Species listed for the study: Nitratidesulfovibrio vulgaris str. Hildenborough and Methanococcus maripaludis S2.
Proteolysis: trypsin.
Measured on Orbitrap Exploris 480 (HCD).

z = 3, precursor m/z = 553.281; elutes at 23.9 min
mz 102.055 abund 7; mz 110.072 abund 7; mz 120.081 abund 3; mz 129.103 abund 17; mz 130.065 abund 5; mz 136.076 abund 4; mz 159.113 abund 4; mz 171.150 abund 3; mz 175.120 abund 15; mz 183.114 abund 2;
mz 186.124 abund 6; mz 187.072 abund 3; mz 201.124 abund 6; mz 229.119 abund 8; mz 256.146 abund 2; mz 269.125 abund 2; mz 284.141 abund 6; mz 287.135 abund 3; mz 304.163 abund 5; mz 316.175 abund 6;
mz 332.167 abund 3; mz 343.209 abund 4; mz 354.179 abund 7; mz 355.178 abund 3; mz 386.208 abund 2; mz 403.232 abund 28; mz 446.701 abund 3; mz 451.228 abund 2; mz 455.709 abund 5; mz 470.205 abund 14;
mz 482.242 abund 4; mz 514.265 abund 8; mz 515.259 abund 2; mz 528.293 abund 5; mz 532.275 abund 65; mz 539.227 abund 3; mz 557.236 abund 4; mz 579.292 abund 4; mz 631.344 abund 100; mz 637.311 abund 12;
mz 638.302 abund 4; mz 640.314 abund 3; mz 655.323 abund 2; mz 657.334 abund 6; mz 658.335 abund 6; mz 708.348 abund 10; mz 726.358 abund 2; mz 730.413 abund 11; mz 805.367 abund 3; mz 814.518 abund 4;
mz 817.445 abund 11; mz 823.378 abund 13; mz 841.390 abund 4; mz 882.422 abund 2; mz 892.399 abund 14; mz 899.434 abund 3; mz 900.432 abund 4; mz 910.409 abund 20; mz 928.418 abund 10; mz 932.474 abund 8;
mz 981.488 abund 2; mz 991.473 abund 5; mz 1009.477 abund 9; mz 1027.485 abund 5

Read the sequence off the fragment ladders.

Since the precursor at m/z 553.281 has charge 3+, its neutral mass is 1656.821 Da.

Starting from water plus a proton (19.018), the y series reads from the C-terminus:
y1 175.120: +156.102 = R
y2 304.163: +129.043 = E
y3 403.232: +99.069 = V
y4 532.275: +129.043 = E
y5 631.344: +99.069 = V
y6 730.413: +99.069 = V
y7 817.445: +87.032 = S
y8 932.474: +115.029 = D
Subtract the last y ion from the whole peptide (MH+): 725.35 = unidentified residues

Reading from the N-terminal end, the b series starts at a proton (1.007):
b? 187.072: +186.065 = possibly W, or A + D, or E + G
b? 655.323: +468.251 = unidentified residues
b? 726.358: +71.035 = A
b? 841.390: +115.032 = D
b? 928.418: +87.028 = S
b? 1027.485: +99.067 = V

Together the steps give <186.065><468.251>ADSVVEVER, with each open stretch written as its mass.

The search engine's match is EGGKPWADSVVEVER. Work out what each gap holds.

186.065 = EG (calculated 186.064)
468.251 = GKPW (calculated 468.249)
Total: 1656.811 Da calculated, 1656.821 Da from the precursor.

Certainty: confident
Ion assignments:
| m/z | ion |
|---|---|
| 175.12 | y1 |
| 304.16 | y2 |
| 403.23 | y3 |
| 532.28 | y4 |
| 631.34 | y5 |
| 316.18 | y5++ |
| 730.41 | y6 |
| 817.45 | y7 |
| 932.47 | y8 |
| 187.07 | b2 |
| 655.32 | b6 |
| 726.36 | b7 |
| 841.39 | b8 |
| 928.42 | b9 |
| 1027.49 | b10 |
| 287.14 | y2-NH3 |
| 386.21 | y3-NH3 |
| 514.27 | y4-H2O |
| 354.18 | b4-H2O |
| 451.23 | b5-H2O |
| 637.31 | b6-H2O |
| 638.30 | b6-NH3 |
| 708.35 | b7-H2O |
| 823.38 | b8-H2O |
| 910.41 | b9-H2O |
| 455.71 | b9-H2O++ |
| 1009.48 | b10-H2O |
| 102.06 | a1 |
| 186.12 | int GK |
| 201.12 | int VE-CO |
| 229.12 | int VE |
| 256.15 | int PW-CO |
| 284.14 | int PW |
| 355.18 | int PWA |
| 470.21 | int PWAD |
| 557.24 | int PWADS |